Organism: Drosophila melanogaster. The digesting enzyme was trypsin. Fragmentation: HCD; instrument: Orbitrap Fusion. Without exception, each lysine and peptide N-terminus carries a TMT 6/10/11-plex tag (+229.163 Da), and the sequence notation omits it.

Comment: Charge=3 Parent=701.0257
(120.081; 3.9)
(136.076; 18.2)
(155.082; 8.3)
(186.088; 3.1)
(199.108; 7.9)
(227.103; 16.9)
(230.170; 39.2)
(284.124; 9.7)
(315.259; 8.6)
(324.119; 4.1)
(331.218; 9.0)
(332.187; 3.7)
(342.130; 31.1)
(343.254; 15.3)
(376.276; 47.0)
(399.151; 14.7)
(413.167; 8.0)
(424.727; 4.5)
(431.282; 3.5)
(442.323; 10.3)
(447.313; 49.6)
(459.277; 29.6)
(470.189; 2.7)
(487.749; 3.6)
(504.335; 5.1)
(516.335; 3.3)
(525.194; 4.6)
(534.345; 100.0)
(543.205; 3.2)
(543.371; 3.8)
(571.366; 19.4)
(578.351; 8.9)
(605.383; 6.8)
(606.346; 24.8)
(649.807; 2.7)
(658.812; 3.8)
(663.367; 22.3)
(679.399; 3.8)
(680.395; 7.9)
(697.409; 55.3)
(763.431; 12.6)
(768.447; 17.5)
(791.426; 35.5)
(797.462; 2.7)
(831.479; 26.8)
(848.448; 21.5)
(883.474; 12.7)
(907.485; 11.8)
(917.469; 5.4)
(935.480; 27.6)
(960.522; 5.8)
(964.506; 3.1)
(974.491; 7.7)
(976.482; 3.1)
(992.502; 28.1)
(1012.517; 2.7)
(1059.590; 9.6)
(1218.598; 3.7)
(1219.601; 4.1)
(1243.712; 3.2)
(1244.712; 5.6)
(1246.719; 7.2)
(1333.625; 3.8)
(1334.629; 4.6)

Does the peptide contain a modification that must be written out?
The answer is no.

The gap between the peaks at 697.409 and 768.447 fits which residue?
The difference is 71.038, which corresponds to alanine (A), residue mass 71.037.

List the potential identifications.
TQFGQGSGPEDAYSAK - very high, 99%

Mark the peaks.
376.276 y1 +K; 447.313 y2 +A; 534.345 y3 +S; 697.409 y4 +Y; 768.447 y5 +A; 883.474 y6 +D; 1012.517 y7 +E; 331.218 b1 +T; 459.277 b2 +Q; 606.346 b3 +F; 663.367 b4 +G; 791.426 b5 +Q; 848.448 b6 +G; 935.480 b7 +S; 992.502 b8 +G; 1218.598 b10 +PE; 1333.625 b11 +D; 516.335 y3-H2O; 679.399 y4-H2O; 917.469 b7-H2O; 974.491 b8-H2O; 431.282 a2; 578.351 a3; 763.431 a5; 907.485 a7; 964.506 a8; 155.082 GP internal; 186.088 GQ internal; 199.108 PE-CO internal; 227.103 PE internal; 284.124 GPE internal; 324.119 PED-H2O internal; 342.130 PED internal; 399.151 GPED internal; 413.167 PEDA internal; 120.081 immonium F; 136.076 immonium Y; 230.170 tag ion; 1219.601 b10 isotope; 1334.629 b11 isotope
Likely co-fragmented peptide: IVEPETGAK [z=2] - 442.323 b2; 504.335 y3; 571.366 b3; 605.383 y4; 797.462 b5; 831.479 y6; 960.522 y7; 1059.590 y8